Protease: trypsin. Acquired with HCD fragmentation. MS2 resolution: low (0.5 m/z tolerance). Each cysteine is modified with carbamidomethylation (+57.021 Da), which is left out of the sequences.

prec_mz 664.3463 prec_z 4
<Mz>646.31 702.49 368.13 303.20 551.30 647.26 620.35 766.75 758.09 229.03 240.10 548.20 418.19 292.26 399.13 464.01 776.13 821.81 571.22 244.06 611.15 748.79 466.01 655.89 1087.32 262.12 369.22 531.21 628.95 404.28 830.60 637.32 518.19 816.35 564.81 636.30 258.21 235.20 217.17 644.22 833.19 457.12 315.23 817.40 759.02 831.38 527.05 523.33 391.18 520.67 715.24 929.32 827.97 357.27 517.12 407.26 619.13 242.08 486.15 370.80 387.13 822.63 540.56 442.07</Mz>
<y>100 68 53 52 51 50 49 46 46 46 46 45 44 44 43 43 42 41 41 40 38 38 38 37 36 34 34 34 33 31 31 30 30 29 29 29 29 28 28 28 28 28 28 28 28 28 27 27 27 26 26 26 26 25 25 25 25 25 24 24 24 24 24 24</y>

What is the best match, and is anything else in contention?
EQQFDLAYQQFQAQLTALLDRK
Certainty: 99%

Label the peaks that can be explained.
258.21 = b2; 303.20 = y2; 418.19 = y3; 531.21 = y4; 564.81 = y10++; 628.95 = y11++; 644.22 = y5; 702.49 = y12++; 715.24 = y6; 766.75 = y13++; 816.35 = y7; 830.60 = y14++

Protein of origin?
Exodeoxyribonuclease 7 large subunit (xseA, P54521), residues 315 to 336.